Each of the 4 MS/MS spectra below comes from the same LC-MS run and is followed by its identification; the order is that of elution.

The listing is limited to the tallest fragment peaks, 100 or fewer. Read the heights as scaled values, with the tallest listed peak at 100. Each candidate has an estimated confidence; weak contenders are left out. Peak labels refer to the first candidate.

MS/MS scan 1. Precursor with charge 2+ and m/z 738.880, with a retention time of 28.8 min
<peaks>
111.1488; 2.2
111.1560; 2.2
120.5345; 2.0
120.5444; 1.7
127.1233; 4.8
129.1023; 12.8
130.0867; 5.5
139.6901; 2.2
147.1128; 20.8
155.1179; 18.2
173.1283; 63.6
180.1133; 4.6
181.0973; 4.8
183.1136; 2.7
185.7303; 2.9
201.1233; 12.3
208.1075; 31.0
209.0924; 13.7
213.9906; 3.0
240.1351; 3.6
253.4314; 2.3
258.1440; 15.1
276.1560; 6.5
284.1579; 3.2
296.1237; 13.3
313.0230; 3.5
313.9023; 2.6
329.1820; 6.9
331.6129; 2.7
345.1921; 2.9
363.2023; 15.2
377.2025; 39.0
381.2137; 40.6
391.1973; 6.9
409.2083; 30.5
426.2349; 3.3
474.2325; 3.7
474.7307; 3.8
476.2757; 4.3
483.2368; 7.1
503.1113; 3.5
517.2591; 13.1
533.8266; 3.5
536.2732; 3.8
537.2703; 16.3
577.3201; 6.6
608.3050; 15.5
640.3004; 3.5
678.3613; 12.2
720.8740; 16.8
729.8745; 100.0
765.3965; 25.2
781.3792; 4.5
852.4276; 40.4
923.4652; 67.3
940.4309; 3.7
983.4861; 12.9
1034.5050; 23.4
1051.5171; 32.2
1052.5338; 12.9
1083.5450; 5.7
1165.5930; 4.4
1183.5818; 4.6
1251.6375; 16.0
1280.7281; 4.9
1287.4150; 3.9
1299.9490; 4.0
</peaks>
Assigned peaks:
y1 147.1128
y2 276.1560
y3 377.2025
y4 476.2757
y5 577.3201
y6 678.3613
y7 765.3965
y8 852.4276
y9 923.4652
y10 1051.5171
y12 1251.6375
b4 426.2349
y1-H2O 129.1023
y1-NH3 130.0867
y2-H2O 258.1440
y10-NH3 1034.5050
y10-H2O++ 517.2591
b2-H2O 208.1075
b2-NH3 209.0924
b3-NH3 296.1237
b4-NH3 409.2083
b5-H2O 536.2732
b5-NH3 537.2703
b6-NH3 608.3050
b8-H2O 781.3792
b10-H2O 983.4861
b11-NH3 1083.5450
b12-H2O 1183.5818
precursor-H2O++ 729.8745
int. SI-CO 173.1283
int. SI-H2O 183.1136
int. SI 201.1233
int. SIQ 329.1820
Best match: QPSIQASSTTVTEK - 99%

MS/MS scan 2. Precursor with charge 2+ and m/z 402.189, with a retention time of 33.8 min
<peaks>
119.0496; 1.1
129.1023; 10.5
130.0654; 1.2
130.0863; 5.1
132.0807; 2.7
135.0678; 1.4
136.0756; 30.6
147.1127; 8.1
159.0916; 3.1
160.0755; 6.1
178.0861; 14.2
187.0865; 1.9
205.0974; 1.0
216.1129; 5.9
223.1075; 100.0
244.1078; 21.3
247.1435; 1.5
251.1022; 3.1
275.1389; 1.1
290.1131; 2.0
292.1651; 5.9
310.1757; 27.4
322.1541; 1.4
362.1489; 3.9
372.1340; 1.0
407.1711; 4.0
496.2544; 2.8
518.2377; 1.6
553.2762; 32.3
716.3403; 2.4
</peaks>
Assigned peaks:
y1 147.1127
y2 310.1757
y3 496.2544
y4 553.2762
y5 716.3403
b2 251.1022
y1-H2O 129.1023
y1-NH3 130.0863
y2-H2O 292.1651
b3-H2O 290.1131
a2 223.1075
int. GW-CO 216.1129
int. GW 244.1078
int. YGW 407.1711
immonium Y 136.0756
immonium W 159.0916
Best match: SYGWYK - 99%

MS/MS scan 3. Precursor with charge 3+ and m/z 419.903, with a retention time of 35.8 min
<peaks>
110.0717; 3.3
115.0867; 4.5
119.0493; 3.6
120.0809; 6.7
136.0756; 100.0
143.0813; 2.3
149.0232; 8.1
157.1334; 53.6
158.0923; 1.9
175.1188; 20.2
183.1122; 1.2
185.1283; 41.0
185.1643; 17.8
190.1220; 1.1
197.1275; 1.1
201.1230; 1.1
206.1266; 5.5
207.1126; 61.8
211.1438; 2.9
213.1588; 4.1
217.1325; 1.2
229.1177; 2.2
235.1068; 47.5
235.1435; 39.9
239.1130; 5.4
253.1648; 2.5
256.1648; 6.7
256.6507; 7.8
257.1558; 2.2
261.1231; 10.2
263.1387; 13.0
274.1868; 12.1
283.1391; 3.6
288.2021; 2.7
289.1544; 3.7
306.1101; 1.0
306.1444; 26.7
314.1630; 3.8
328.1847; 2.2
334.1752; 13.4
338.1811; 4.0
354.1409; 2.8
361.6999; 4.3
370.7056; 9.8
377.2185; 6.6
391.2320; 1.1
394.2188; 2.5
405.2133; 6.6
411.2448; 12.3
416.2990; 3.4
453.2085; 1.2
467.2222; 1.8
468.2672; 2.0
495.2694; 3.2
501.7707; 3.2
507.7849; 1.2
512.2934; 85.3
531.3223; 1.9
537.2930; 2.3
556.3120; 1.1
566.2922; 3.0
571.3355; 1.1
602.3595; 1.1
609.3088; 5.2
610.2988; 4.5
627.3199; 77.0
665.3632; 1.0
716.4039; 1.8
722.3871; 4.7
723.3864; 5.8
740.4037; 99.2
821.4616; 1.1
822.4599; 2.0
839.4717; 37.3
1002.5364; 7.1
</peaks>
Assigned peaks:
y1 175.1188
y2 274.1868
y3 411.2448
y3++ 206.1266
y4 512.2934
y4++ 256.6507
y5 627.3199
y5++ 314.1630
y6 740.4037
y6++ 370.7056
y7 839.4717
y8 1002.5364
y8++ 501.7707
y9++ 537.2930
b2 185.1283
b3 256.1648
y1-NH3 158.0923
y3-NH3 394.2188
y4-NH3 495.2694
y5-H2O 609.3088
y5-NH3 610.2988
y6-H2O 722.3871
y6-H2O++ 361.6999
y7-H2O 821.4616
a2 157.1334
int. AA-CO 115.0867
int. AA 143.0813
int. VI-CO 185.1643
int. ID-CO 201.1230
int. AY-CO 207.1126
int. VI 213.1588
int. ID 229.1177
int. AY 235.1068
int. YV-CO 235.1435
int. TH 239.1130
int. YV 263.1387
int. AAY 306.1444
int. VID 328.1847
int. AYV 334.1752
int. THV 338.1811
int. DTH 354.1409
int. AAYV 405.2133
int. DTHV 453.2085
int. IDTH 467.2222
immonium H 110.0717
immonium Y 136.0756
Best match: IAAYVIDTHVR - 99%

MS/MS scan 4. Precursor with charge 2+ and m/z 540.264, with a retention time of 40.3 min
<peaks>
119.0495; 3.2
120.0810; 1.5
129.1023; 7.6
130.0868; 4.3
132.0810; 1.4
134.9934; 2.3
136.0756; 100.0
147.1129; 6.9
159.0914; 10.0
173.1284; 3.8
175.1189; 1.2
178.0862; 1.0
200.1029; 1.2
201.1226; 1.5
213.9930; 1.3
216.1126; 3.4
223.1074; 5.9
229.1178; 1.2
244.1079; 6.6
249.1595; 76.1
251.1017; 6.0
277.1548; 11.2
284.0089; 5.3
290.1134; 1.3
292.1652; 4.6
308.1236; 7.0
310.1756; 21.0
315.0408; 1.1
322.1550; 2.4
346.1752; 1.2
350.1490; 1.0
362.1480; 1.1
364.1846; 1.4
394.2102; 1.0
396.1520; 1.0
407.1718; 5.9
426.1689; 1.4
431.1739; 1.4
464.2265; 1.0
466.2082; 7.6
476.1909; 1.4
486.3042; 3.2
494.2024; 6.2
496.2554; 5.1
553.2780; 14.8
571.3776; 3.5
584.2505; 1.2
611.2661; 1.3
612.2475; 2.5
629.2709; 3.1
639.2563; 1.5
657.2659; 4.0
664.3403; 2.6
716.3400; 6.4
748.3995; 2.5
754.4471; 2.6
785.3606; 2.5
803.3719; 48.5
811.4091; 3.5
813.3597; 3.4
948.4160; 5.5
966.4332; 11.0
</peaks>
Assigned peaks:
y1 147.1129
y2 310.1756
y3 496.2554
y4 553.2780
y5 716.3400
y6 803.3719
y7 966.4332
b2 277.1548
b3 364.1846
y1-H2O 129.1023
y1-NH3 130.0868
y2-H2O 292.1652
y6-H2O 785.3606
y7-H2O 948.4160
b3-H2O 346.1752
a2 249.1595
int. GW-CO 216.1126
int. YS-CO 223.1074
int. GW 244.1079
int. YS 251.1017
int. SYG-H2O 290.1134
int. SYG 308.1236
int. WY-CO 322.1550
int. WY 350.1490
int. YGW 407.1718
int. SYGW 494.2024
immonium Y 136.0756
immonium W 159.0914
Best match: LYSYGWYK - 99%

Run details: The sample is from Homo sapiens. Fragmentation | HCD.